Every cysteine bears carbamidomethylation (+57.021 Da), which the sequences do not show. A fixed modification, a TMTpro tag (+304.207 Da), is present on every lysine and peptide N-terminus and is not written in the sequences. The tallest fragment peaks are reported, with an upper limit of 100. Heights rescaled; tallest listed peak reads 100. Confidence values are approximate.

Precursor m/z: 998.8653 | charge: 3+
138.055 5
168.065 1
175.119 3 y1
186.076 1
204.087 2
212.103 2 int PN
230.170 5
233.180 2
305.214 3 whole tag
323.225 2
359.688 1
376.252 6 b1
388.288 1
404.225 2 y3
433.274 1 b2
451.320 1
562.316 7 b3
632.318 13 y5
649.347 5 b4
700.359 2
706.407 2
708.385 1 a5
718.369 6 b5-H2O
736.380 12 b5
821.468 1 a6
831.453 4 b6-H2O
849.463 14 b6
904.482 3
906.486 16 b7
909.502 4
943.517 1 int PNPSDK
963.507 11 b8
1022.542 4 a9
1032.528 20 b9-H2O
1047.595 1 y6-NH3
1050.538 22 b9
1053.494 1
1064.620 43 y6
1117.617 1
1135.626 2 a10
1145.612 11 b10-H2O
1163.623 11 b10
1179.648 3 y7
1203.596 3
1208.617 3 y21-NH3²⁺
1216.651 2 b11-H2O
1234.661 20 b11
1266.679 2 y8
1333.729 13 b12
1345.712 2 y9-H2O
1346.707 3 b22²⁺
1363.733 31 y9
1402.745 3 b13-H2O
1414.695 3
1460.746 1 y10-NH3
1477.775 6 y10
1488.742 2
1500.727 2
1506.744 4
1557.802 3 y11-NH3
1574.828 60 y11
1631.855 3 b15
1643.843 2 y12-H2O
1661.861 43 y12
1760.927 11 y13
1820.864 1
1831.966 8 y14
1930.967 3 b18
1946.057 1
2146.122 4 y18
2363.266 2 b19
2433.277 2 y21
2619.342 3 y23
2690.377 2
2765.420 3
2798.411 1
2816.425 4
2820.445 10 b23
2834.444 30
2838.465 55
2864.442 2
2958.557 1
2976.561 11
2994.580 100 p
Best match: AGESSLGGSLAVSPNPSDKPMTQR
Confidence: high
Next best: none close
Calculated monoisotopic mass: 2993.5737 Da
Mass error: +0.1 ppm
Matched intensity: 78%
Bonds covered: 22 of 23
From protein: Membrane protein FAM174A (Fam174a, Q5FVQ7)
Location: 100-123
Protein's organism: Rattus norvegicus
Neutral mass: 2993.574 Da
Stretches of unproven order: P20-M21

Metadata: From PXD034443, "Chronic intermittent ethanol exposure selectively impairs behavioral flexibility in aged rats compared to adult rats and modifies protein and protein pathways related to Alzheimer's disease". Sample: Rattus norvegicus. Experimental condition: material: hippocampus; time: young adult (8 weeks old at start); tmt mix: ethanol gavage and water gavage rats; fraction: 2. The digestion used trypsin. Mass spectrometer used: Q Exactive HF.